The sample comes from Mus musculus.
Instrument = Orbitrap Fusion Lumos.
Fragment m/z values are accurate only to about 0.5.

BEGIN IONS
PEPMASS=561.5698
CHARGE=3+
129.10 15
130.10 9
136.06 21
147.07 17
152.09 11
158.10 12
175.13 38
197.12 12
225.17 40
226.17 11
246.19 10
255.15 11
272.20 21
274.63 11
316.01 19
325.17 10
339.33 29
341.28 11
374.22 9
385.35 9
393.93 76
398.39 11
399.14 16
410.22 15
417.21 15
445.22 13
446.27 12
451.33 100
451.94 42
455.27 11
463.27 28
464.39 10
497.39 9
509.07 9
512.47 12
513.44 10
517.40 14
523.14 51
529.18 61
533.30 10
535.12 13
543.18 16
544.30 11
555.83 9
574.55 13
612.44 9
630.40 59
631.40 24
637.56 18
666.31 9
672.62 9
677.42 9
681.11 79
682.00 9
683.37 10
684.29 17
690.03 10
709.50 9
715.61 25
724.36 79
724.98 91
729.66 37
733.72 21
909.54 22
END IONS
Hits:
  HSSGS[Phospho]MDDRPSISAR, 70%
  HSS[Phospho]GSMDDRPSISAR, 30%
Same sequence; the site is what is uncertain.
Species: Mus musculus
Fragment assignments, taking the likeliest candidate: 451.33 is y8 2+ | 681.11 is y13-H3PO4 2+ | 724.36 is y14-H3PO4 2+ | 393.93 is y7 2+ | 529.18 is prec-H3PO4 3+ | 630.40 is y6 | 225.17 is b2 | 175.13 is y1 | 729.66 is y13 2+ | 631.40 is y6 M+1 | 637.56 is y12-H3PO4 2+ | 684.29 is b7-H3PO4 | 574.55 is y10 2+ | 197.12 is a2 | 533.30 is y5 | 246.19 is y2 | 509.07 is y9 2+ | 555.83 is prec-H2O 3+